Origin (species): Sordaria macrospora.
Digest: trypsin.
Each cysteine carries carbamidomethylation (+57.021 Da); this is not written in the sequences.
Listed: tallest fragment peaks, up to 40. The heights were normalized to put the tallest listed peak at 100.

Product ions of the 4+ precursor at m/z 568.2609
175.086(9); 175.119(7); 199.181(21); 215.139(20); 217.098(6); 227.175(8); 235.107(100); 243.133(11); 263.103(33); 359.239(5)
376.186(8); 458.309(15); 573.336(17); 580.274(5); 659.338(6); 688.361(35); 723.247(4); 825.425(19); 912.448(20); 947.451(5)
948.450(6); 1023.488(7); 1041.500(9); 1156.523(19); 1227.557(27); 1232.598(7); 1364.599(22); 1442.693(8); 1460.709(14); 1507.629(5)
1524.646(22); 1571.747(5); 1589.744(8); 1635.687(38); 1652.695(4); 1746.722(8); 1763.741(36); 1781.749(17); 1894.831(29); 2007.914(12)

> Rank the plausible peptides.
* DFLLEQCHADESHDDVLAR (firm)

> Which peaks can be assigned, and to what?
- a2, 235.107
- y14-NH3, 1635.687
- y15-H2O, 1763.741
- y6, 688.361
- b2, 263.103
- y16, 1894.831
- y11, 1227.557
- y13, 1524.646
- int. LL-CO, 199.181
- int. LE-CO, 215.139
- y8, 912.448
- y10, 1156.523
- y7, 825.425
- y5, 573.336
- y15, 1781.749
- y4, 458.309
- y17, 2007.914
- int. LE, 243.133
- y9, 1041.500
- int. LL, 227.175
- b3, 376.186
- y1, 175.119
- y9-H2O, 1023.488
- y13-NH3, 1507.629
- y3, 359.239
- y14, 1652.695

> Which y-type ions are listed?
y1, y3, y4, y5, y6, y7, y8, y9, y10, y11, y13, y14, y15, y16 and y17.

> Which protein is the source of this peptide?
F-box domain-containing protein (SMACR_03506, A0A8S8ZLG3), residues 127 to 145.

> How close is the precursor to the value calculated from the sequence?
Expected m/z 568.2590; deviation +3.3 ppm.

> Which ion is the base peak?
At m/z 235.107: a2, corresponding to the first 2 residues (DF), charge 1+, minus CO.